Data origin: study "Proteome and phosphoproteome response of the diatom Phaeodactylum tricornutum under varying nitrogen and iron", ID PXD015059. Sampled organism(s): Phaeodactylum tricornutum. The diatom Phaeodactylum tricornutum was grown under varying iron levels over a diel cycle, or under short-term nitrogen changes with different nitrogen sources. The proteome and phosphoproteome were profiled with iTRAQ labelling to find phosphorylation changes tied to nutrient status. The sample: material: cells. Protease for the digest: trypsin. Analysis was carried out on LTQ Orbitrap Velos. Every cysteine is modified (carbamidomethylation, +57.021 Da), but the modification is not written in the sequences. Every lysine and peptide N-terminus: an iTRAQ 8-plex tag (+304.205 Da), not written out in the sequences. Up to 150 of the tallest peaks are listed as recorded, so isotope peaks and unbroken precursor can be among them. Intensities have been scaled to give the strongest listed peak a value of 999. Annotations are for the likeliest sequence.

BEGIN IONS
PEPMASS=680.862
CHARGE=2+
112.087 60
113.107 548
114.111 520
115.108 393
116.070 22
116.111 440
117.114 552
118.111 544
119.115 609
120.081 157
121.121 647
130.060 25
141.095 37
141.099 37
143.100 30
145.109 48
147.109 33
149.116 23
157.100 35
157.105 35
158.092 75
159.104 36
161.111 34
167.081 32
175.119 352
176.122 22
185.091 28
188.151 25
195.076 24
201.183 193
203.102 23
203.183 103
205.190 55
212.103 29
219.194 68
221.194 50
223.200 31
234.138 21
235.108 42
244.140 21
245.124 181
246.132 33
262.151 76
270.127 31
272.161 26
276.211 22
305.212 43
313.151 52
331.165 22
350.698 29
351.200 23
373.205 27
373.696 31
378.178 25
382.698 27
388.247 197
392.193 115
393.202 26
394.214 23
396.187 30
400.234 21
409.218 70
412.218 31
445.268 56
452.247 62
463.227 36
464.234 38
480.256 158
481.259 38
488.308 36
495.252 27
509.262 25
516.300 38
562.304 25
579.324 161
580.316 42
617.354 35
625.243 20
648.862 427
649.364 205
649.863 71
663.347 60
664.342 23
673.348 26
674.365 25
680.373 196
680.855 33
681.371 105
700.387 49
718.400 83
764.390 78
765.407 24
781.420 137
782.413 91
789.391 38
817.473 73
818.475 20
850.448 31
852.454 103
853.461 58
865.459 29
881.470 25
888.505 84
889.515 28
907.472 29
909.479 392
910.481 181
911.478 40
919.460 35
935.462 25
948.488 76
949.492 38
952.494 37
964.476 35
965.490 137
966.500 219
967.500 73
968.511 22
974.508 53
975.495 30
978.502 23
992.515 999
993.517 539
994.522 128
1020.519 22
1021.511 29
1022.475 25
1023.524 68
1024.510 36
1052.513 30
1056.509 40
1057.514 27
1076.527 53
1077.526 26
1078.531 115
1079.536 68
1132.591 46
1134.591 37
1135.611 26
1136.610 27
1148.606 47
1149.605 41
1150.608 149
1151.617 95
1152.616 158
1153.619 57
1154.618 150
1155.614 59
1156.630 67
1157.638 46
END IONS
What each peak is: y1 (175.12), y2 (262.15), y3 (409.22), y4 (480.26), y5 (579.32), y7 (781.42), y8 (852.45), y9 (909.48), b1 (452.25), b6 (881.47), y1-NH3 (158.09), y2-H2O (244.14), y2-NH3 (245.12), y3-NH3 (392.19), y4-NH3 (463.23), y7-NH3^2 (382.70), b2-CH4SO (445.27), b4-CH4SO (617.35), b4-H2O (663.35), b5-CH4SO (718.40), b5-H2O (764.39), b6-CH4SO (817.47), b7-CH4SO (888.51), precursor-CH4SO^2 (648.86), internal-TVA (272.16), internal-ATTV (373.21), imm R-NH3 (112.09), whole tag (305.21), reporter ion (113.11), reporter ion (114.11), reporter ion (115.11), reporter ion (116.11), reporter ion (117.11), reporter ion (118.11), reporter ion (119.12), reporter ion (121.12), y1 M+1 (176.12), y4 M+1 (481.26), precursor-CH4SO^2 M+1 (649.36), precursor-CH4SO^2 M+2 (649.86), b6-CH4SO M+1 (818.48), y8 M+1 (853.46), b7-CH4SO M+1 (889.52), y9 M+1 (910.48), y9 M+2 (911.48)
Best hit: M[+15.9949]GATTVAFSR
Confidence: 99%
Other possibilities: nothing close
Mods: oxidation on M1 | Formula: C51[13C]7H97N16[15N]O18S | Calculated mass: 1359.7123 Da | Share of listed intensity explained: 54% | Bond coverage: 8 of 9 | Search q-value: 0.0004